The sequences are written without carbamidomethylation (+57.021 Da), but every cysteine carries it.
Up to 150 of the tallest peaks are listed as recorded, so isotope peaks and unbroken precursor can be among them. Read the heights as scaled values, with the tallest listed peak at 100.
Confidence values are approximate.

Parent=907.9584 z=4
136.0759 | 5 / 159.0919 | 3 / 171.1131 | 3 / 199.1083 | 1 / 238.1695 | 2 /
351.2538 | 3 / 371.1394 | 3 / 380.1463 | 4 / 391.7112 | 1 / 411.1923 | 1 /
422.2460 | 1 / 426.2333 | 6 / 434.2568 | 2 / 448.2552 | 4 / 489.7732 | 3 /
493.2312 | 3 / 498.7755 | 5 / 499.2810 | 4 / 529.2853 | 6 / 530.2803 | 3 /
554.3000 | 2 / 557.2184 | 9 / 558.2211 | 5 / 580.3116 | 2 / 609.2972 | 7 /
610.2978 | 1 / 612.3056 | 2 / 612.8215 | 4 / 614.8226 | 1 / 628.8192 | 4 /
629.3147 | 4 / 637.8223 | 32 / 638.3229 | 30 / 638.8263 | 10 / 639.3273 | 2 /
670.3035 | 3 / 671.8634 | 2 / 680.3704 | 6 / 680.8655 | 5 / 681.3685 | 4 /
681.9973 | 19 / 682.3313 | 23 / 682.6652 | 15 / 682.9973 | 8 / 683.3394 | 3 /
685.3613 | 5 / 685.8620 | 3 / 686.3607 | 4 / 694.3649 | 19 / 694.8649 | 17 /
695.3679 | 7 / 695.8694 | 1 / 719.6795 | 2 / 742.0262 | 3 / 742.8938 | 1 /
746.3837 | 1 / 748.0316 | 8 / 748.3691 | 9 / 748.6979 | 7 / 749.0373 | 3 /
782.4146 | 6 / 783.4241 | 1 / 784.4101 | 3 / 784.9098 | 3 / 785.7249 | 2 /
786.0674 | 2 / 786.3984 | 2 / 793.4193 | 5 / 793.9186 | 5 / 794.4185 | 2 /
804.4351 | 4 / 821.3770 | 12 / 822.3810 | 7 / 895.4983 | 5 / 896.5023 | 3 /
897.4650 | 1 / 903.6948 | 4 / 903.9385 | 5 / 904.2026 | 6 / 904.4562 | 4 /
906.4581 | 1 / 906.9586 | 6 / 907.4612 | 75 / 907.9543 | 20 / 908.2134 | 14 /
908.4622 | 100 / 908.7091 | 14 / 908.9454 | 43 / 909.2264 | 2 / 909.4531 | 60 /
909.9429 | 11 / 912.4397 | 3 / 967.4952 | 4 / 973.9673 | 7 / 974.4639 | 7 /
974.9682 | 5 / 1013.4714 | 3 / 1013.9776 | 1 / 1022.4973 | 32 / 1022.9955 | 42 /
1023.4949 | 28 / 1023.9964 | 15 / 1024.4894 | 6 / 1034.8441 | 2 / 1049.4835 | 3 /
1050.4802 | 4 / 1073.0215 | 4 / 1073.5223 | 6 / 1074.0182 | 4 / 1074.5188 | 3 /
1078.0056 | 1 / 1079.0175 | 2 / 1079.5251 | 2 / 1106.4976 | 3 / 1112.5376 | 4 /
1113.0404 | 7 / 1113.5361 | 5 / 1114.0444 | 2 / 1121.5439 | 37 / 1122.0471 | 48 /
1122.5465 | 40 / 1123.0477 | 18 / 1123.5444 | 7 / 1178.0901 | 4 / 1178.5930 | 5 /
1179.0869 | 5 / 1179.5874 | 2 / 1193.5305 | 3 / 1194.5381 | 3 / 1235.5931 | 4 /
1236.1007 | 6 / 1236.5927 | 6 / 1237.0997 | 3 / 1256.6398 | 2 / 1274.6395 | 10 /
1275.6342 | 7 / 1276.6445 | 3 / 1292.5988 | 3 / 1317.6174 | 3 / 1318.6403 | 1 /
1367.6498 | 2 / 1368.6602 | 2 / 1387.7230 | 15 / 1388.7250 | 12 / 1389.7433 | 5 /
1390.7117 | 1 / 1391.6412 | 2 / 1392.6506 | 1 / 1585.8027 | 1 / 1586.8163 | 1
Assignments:
- 609.2972: y5
- 821.3770: y7
- 411.1923: y7++
- 1049.4835: y9
- 1106.4976: y10
- 1193.5305: y11
- 1292.5988: y12
- 973.9673: y18++
- 1022.4973: y19++
- 681.9973: y19+++
- 1073.0215: y20++
- 1121.5439: y21++
- 748.0316: y21+++
- 1178.0901: y22++
- 785.7249: y22+++
- 1235.5931: y23++
- 1367.6498: y25++
- 782.4146: b7
- 391.7112: b7++
- 895.4983: b8
- 448.2552: b8++
- 498.7755: b9++
- 580.3116: b10++
- 1274.6395: b11
- 637.8223: b11++
- 1387.7230: b12
- 694.3649: b12++
- 742.8938: b13++
- 1585.8027: b14
- 793.4193: b14++
- 529.2853: b14+++
- 1013.4714: y19-H2O++
- 1112.5376: y21-H2O++
- 1113.0404: y21-NH3++
- 489.7732: b9-H2O++
- 1256.6398: b11-H2O
- 628.8192: b11-H2O++
- 629.3147: b11-NH3++
- 685.3613: b12-H2O++
- 784.4101: b14-H2O++
- 903.6948: p-NH3++++
- 907.9543: p++++
- 171.1131: int PT-CO
- 199.1083: int PT
- 380.1463: int TYD
- 493.2312: int ITYD
- 136.0759: Y immonium
- 499.2810: b9++ M+1
- 610.2978: y5 M+1
- 638.3229: b11++ M+1
- 638.8263: b11++ M+2
- 639.3273: b11++ M+3
- 682.3313: y19+++ M+1
- 682.6652: y19+++ M+2
- 682.9973: y19+++ M+3
- 685.8620: b12-H2O++ M+1
- 686.3607: b12-H2O++ M+2
- 694.8649: b12++ M+1
- 695.3679: b12++ M+2
- 695.8694: b12++ M+3
- 748.3691: y21+++ M+1
- 748.6979: y21+++ M+2
- 749.0373: y21+++ M+3
- 783.4241: b7 M+1
- 784.9098: b14-H2O++ M+1
- 793.9186: b14++ M+1
- 794.4185: b14++ M+2
- 822.3810: y7 M+1
- 896.5023: b8 M+1
- 903.9385: p-NH3++++ M+1
- 908.2134: p++++ M+1
- 974.4639: y18++ M+1
- 974.9682: y18++ M+2
- 1013.9776: y19-H2O++ M+1
- 1022.9955: y19++ M+1
- 1023.4949: y19++ M+2
- 1023.9964: y19++ M+3
- 1073.5223: y20++ M+1
- 1074.0182: y20++ M+2
- 1074.5188: y20++ M+3
- 1113.5361: y21-NH3++ M+1
- 1114.0444: y21-NH3++ M+2
- 1122.0471: y21++ M+1
- 1122.5465: y21++ M+2
- 1123.0477: y21++ M+3
- 1178.5930: y22++ M+1
- 1179.0869: y22++ M+2
- 1179.5874: y22++ M+3
- 1194.5381: y11 M+1
- 1236.1007: y23++ M+1
- 1236.5927: y23++ M+2
- 1237.0997: y23++ M+3
- 1275.6342: b11 M+1
- 1276.6445: b11 M+2
- 1388.7250: b12 M+1
- 1586.8163: b14 M+1
Matches:
1) EKRDPGVITYDLPTPPGEKKDVSGPMPDSYSPR - fairly confident, 90%
Error: +4.6 ppm; Share of listed intensity explained: 64%; Bond coverage: 15 of 32; Measured neutral mass: 3627.804 Da; Order taken from the database: E1-V7, P16-D21, P25-M26, P27-D28, S29-R33

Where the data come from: This sample is of Homo sapiens origin. Conditions of this sample: extract: whole proteome; method: triplex SILAC (light/medium/heavy), basic reversed-phase fractionation, Q Exactive; silac mix: light DMSO, medium lenalidomide 1 uM, heavy lenalidomide 10 uM; fraction: 03. Protein cleavage by trypsin. Precursors were fragmented using HCD.